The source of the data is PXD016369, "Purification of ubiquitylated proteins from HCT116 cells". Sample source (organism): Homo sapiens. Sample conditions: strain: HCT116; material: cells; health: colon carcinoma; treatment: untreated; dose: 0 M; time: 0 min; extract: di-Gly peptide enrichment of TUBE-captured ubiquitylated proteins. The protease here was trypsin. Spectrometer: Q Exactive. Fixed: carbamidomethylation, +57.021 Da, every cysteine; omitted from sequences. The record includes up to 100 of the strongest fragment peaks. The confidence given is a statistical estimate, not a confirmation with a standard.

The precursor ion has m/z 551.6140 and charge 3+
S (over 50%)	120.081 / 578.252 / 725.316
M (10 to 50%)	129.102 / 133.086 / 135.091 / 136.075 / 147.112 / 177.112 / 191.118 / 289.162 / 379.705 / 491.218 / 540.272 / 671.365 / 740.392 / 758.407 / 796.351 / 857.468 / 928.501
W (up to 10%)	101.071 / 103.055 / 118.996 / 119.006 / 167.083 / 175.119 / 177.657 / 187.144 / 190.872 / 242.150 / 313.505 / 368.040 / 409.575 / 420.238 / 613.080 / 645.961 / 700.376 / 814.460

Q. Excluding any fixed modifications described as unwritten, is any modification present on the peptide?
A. Yes, as follows: a diglycine remnant of ubiquitin on K2.

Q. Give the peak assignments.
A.
* 175.12 = y1
* 289.16 = y2
* 491.22 = y4
* 578.25 = y5
* 725.32 = y6
* 796.35 = y7
* 671.37 = b5
* 758.41 = b6
* 379.71 = b6++
* 857.47 = b7
* 928.50 = b8
* 540.27 = b4-H2O
* 740.39 = b6-H2O
* 420.24 = b7-H2O++
* 120.08 = imm. F

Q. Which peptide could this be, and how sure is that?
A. TK[GG]DVLSVAFSSDNR (0.99)

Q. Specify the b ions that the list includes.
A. b5, b6, b7 and b8.